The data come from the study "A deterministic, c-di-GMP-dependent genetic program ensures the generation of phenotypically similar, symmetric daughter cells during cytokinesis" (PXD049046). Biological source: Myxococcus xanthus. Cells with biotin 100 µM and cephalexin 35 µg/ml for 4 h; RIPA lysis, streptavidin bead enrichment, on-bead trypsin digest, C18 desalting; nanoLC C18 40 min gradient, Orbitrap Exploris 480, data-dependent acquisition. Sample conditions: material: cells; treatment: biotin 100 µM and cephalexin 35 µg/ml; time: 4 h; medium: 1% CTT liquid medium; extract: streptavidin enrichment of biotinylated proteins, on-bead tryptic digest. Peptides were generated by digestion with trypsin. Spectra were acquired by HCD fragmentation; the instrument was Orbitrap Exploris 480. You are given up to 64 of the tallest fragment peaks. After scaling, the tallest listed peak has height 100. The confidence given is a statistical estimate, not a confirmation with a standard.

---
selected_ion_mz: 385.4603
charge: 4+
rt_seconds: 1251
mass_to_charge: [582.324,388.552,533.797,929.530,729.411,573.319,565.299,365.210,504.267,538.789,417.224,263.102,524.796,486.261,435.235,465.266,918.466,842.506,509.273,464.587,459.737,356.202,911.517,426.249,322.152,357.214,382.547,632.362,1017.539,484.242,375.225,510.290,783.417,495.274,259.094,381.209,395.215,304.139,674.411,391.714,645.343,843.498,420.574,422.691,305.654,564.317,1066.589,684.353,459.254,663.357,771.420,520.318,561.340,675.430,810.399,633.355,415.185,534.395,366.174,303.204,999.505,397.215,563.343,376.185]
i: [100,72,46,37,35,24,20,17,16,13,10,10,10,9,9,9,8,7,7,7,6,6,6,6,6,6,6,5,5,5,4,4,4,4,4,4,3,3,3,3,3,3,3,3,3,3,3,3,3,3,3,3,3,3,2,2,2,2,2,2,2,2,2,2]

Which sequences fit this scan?
FDIPHSLPKEEVK (99%)

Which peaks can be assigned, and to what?
mz,ion
259.09,internal EE
263.10,b2
304.14,internal PHS-H2O
305.65,b5++
322.15,internal PHS
356.20,y9+++
357.21,y3-H2O
365.21,y6++
375.23,y3
376.19,b3
381.21,p-NH3++++
388.55,y10+++
426.25,y11+++
435.24,internal IPHS
464.59,y12+++
465.27,y8++
484.24,internal PKEE
486.26,y4-H2O
504.27,y4
509.27,b9-H2O++
524.80,y9-H2O++
533.80,y9++
573.32,y10-H2O++
582.32,y10++
632.36,y5
729.41,y6
810.40,b7
842.51,y7
911.52,y8-H2O
929.53,y8
1017.54,b9-H2O
1066.59,y9